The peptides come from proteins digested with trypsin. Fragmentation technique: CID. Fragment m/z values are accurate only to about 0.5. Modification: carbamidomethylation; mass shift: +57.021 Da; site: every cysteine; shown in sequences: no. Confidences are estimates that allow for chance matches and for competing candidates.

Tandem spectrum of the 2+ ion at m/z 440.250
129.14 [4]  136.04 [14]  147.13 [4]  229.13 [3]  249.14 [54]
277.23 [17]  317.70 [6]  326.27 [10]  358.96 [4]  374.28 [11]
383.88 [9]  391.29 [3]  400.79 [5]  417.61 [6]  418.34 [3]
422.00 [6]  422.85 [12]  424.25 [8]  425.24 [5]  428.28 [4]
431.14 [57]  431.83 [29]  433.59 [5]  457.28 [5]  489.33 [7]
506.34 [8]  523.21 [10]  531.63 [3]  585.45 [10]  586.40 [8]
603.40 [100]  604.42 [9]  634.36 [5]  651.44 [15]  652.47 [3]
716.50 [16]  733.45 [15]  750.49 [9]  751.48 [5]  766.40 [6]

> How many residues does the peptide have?
Residues: 7.

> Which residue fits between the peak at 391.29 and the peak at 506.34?
The interval measures 115.05 and matches aspartate (D), residue mass 115.03.

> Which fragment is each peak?
- 147.13: y1
- 374.28: y3
- 603.40: y5
- 716.50: y6
- 277.23: b2
- 391.29: b3
- 506.34: b4
- 634.36: b5
- 733.45: b6
- 129.14: y1-H2O
- 229.13: y2-NH3
- 585.45: y5-H2O
- 249.14: a2
- 431.14: p-H2O++
- 604.42: y5 isotope

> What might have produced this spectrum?
YLNDKVK
Match probability: 99%
Other contenders: -

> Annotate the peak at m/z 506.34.
The peak at m/z 506.34 belongs to b4, i.e. the first 4 residues (YLND), charge 1+.